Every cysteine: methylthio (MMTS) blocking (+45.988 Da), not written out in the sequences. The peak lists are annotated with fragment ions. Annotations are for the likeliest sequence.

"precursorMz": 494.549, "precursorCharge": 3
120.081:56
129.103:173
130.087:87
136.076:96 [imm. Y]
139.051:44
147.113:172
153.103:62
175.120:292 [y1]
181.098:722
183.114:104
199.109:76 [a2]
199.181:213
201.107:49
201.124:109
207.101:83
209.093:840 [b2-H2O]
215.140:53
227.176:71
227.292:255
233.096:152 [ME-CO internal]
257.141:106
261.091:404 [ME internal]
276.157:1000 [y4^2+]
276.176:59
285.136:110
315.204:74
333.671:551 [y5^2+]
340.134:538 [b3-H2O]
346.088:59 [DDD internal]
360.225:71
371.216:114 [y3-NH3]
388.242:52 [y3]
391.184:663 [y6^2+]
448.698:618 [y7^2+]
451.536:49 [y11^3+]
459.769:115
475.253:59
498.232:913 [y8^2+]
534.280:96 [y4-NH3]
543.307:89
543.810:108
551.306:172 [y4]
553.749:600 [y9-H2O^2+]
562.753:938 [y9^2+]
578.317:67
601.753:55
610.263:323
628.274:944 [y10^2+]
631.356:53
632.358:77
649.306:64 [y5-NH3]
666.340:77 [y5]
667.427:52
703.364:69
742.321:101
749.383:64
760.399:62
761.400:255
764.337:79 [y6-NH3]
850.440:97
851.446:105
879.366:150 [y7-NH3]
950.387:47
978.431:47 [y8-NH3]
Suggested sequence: EPMEVDDDYGRR (99%)
Modifications: none
Elemental formula: C60H92N18O24S
Calculated mass: 1480.6253 Da
Share of listed intensity explained: 68%
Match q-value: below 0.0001
Precursor neutral mass: 1480.625 Da
Order not shown by the fragments: G10-R11

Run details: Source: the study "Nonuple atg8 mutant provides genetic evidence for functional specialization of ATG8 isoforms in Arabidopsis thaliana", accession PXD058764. Species: Arabidopsis thaliana. The study tests whether the nine ATG8 isoforms of Arabidopsis thaliana have specialised functions, using a nonuple atg8 mutant complemented with single isoforms. Proximity labelling proteomics (TurboID fused to ATG8A or ATG8H, with TurboID alone as control) in seedlings under nitrogen starvation or control medium identifies isoform-specific interactors. The sample: strain: Col-0; material: seedlings, 7-day-old; extract: streptavidin pull-down of biotinylated proteins, on-bead trypsin digest. The sample was digested using trypsin. Precursors were fragmented using HCD; instrument: Orbitrap Exploris 480.